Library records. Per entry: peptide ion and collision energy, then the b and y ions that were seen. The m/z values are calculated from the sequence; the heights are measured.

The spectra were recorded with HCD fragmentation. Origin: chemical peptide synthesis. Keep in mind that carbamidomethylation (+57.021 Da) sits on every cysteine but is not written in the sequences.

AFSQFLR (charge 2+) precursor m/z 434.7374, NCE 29
[175.119,11%] [y1]
[219.113,16%] [b2]
[288.203,5%] [y2]
[399.219,1%] [y6^2+]
[435.271,21%] [y3]
[563.330,14%] [y4]
[650.362,100%] [y5]
[797.430,6%] [y6]

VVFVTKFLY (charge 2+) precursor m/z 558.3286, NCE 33
[182.081,34%] [y1]
[199.144,100%] [b2]
[295.165,6%] [y2]
[346.213,27%] [b3]
[442.234,6%] [y3]
[445.281,4%] [b4]
[546.329,3%] [b5]
[570.329,23%] [y4]
[671.376,65%] [y5]
[674.424,3%] [b6]
[770.445,27%] [y6]
[821.492,11%] [b7]
[917.513,49%] [y7]
[934.576,4%] [b8]
[1016.582,3%] [y8]

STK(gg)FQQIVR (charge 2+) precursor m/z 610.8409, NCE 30
[175.119,24%] [y1]
[189.087,7%] [b2]
[274.187,17%] [y2]
[387.271,13%] [y3]
[431.225,23%] [b3]
[515.330,24%] [y4]
[516.801,46%] [y7^2+]
[567.325,13%] [y8^2+]
[578.293,5%] [b4]
[643.389,50%] [y5]
[706.352,3%] [b5]
[790.457,100%] [y6]
[834.410,3%] [b6]
[947.495,5%] [b7]
[1032.595,23%] [y7]
[1046.563,3%] [b8]

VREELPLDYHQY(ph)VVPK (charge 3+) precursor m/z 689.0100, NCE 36
[147.113,18%] [y1]
[244.166,89%] [y2]
[256.177,3%] [b2]
[343.234,4%] [y3]
[362.703,3%] [b6^2+]
[475.728,6%] [y7^2+]
[514.262,17%] [b4]
[557.260,4%] [y8^2+]
[626.820,15%] [b10^2+]
[627.346,35%] [b5]
[685.332,3%] [y5]
[690.849,49%] [b11^2+]
[812.364,100%] [b12^2+]
[837.483,7%] [b7]
[861.898,20%] [b13^2+]
[911.432,4%] [b14^2+]
[950.450,3%] [y7]
[952.510,72%] [b8]
[1115.573,23%] [b9]
[1252.632,10%] [b10]

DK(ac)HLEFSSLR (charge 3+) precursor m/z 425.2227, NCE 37
[175.119,50%] [y1]
[212.103,1%] [b3^2+]
[231.637,1%] [y4^2+]
[286.140,5%] [b2]
[288.203,19%] [y2]
[333.166,2%] [b5^2+]
[375.235,57%] [y3]
[423.199,73%] [b3]
[462.267,100%] [y4]
[494.764,1%] [y8^2+]
[536.283,18%] [b4]
[609.336,41%] [y5]
[665.325,16%] [b5]
[738.378,12%] [y6]
[851.462,8%] [y7]

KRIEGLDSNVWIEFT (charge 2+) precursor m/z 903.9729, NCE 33
[120.066,24%] [y1]
[267.134,68%] [y2]
[285.203,6%] [b2]
[396.177,7%] [y3]
[398.287,5%] [b3]
[406.735,4%] [b7^2+]
[450.251,4%] [b8^2+]
[507.272,49%] [b9^2+]
[509.261,3%] [y4]
[527.330,24%] [b4]
[556.807,95%] [b10^2+]
[584.352,4%] [b5]
[649.846,89%] [b11^2+]
[695.340,5%] [y5]
[697.436,15%] [b6]
[706.388,66%] [b12^2+]
[770.910,59%] [b13^2+]
[812.462,65%] [b7]
[844.444,7%] [b14^2+]
[899.495,8%] [b8]
[1013.537,47%] [b9]
[1112.606,100%] [b10]
[1298.685,47%] [b11]
[1411.769,14%] [b12]
[1540.812,7%] [b13]

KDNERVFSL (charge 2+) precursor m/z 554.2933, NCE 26
[219.134,17%] [y2]
[445.230,33%] [b7^2+]
[488.746,33%] [b8^2+]
[864.457,33%] [y7]
[979.484,100%] [y8]

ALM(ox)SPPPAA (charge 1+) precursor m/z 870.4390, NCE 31
[185.128,3%] [b2]
[258.145,10%] [y3]
[332.164,4%] [b3]
[355.198,45%] [y4]
[419.196,2%] [b4]
[452.250,100%] [y5]
[516.249,5%] [b5]
[539.282,6%] [y6]

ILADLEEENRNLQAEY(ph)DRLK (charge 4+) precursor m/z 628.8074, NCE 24
[227.175,10%] [b2]
[298.213,2%] [b3]
[487.721,3%] [y7^2+]
[649.323,2%] [b11^2+]
[662.969,2%] [y15^3+]
[700.663,6%] [y16^3+]
[739.006,10%] [y17^3+]
[762.685,100%] [y18^3+]
[800.386,24%] [y12^2+]
[864.907,3%] [y13^2+]
[903.397,1%] [y6]
[929.428,2%] [y14^2+]
[974.434,3%] [y7]
[993.949,2%] [y15^2+]

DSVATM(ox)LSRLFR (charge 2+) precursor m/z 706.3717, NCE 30
[175.119,46%] [y1]
[203.066,9%] [b2]
[302.135,18%] [b3]
[322.187,3%] [y2]
[373.172,10%] [b4]
[435.271,5%] [y3]
[474.219,3%] [b5]
[555.808,2%] [y9^2+]
[621.255,2%] [b6]
[648.858,100%] [y11^2+]
[678.405,3%] [y5]
[791.489,2%] [y6]
[1090.556,3%] [b10]
[1237.625,15%] [b11]

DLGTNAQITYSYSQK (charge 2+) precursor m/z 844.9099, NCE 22
[147.113,7%] [y1]
[229.118,12%] [b2]
[275.171,5%] [y2]
[286.140,10%] [b3]
[362.203,20%] [y3]
[387.187,18%] [b4]
[501.230,8%] [b5]
[525.267,16%] [y4]
[572.267,26%] [b6]
[594.798,2%] [y10^2+]
[612.299,37%] [y5]
[651.820,4%] [y11^2+]
[700.326,18%] [b7]
[702.344,14%] [y12^2+]
[730.854,37%] [y13^2+]
[775.362,35%] [y6]
[787.396,4%] [y14^2+]
[813.410,30%] [b8]
[876.410,100%] [y7]
[914.458,8%] [b9]
[989.494,65%] [y8]
[1077.521,8%] [b10]
[1117.552,69%] [y9]
[1164.553,3%] [b11]
[1188.589,43%] [y10]
[1302.632,41%] [y11]
[1327.616,4%] [b12]
[1403.680,5%] [y12]
[1460.702,13%] [y13]
[1542.707,3%] [b14]

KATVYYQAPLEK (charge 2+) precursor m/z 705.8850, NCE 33
[147.113,46%] [y1]
[200.139,33%] [b2]
[276.155,27%] [y2]
[301.187,12%] [b3]
[389.239,9%] [y3]
[400.255,12%] [b4]
[486.292,100%] [y4]
[506.261,4%] [y8^2+]
[557.329,34%] [y5]
[563.319,10%] [b5]
[685.388,18%] [y6]
[726.382,10%] [b6]
[848.451,37%] [y7]
[854.441,7%] [b7]
[925.478,21%] [b8]
[1011.515,51%] [y8]
[1110.583,16%] [y9]
[1135.615,9%] [b10]
[1211.631,31%] [y10]
[1264.657,6%] [b11]
[1282.668,21%] [y11]

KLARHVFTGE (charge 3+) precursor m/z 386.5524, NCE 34
[148.060,100%] [y1]
[205.082,39%] [y2]
[242.186,2%] [b2]
[303.695,30%] [b5^2+]
[353.230,62%] [b6^2+]
[426.764,28%] [b7^2+]
[469.325,5%] [b4]
[477.288,7%] [b8^2+]
[505.798,15%] [b9^2+]
[606.383,15%] [b5]
[705.452,9%] [b6]
[852.520,1%] [b7]